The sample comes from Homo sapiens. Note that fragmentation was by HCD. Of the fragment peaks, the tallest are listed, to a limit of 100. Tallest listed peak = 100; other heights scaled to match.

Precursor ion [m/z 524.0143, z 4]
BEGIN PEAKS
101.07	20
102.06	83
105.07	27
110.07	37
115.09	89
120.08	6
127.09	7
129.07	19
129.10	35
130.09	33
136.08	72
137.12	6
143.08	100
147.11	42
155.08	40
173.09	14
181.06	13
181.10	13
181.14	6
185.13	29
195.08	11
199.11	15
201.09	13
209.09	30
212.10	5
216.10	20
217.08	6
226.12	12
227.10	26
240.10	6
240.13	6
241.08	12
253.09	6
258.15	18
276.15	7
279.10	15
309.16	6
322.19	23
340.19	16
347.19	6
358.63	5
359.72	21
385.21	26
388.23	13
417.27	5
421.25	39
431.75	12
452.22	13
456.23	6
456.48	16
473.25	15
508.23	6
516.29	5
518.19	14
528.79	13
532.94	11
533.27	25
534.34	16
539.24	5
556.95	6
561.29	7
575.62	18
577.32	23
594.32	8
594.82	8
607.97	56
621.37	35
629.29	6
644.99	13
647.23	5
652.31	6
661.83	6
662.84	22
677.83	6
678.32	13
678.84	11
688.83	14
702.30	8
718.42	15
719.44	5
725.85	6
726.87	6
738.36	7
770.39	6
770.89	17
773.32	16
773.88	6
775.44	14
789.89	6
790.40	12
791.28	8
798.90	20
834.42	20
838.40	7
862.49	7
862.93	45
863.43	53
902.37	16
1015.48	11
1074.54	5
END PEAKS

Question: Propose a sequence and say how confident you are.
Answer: AAEPGAGSQHLEVRDEVAEK [99%]

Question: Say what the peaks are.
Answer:
| m/z | ion |
|---|---|
| 101.07 | Imm-Q |
| 102.06 | Imm-E |
| 110.07 | Imm-H |
| 115.09 | a2 |
| 129.10 | y1-18 |
| 130.09 | y1-17 |
| 143.08 | b2 |
| 147.11 | y1 |
| 216.10 | internal AGS |
| 226.12 | internal PGA |
| 258.15 | y2-18 |
| 276.15 | y2 |
| 347.19 | y3 |
| 456.23 | y17^4+ |
| 473.25 | y8^2+ |
| 532.94 | y14^3+ |
| 575.62 | y16^3+ |
| 594.32 | y10^2+ |
| 594.82 | y10^2+ isotope |
| 607.97 | y17^3+ |
| 662.84 | y11^2+ |
| 726.87 | y12^2+ |
| 770.39 | y13^2+ |
| 789.89 | y14-18^2+ |
| 790.40 | y14-17^2+ |
| 798.90 | y14^2+ |
| 834.42 | y15^2+ |
| 862.93 | y16^2+ |
| 863.43 | y16^2+ isotope |
| 1074.54 | y9 |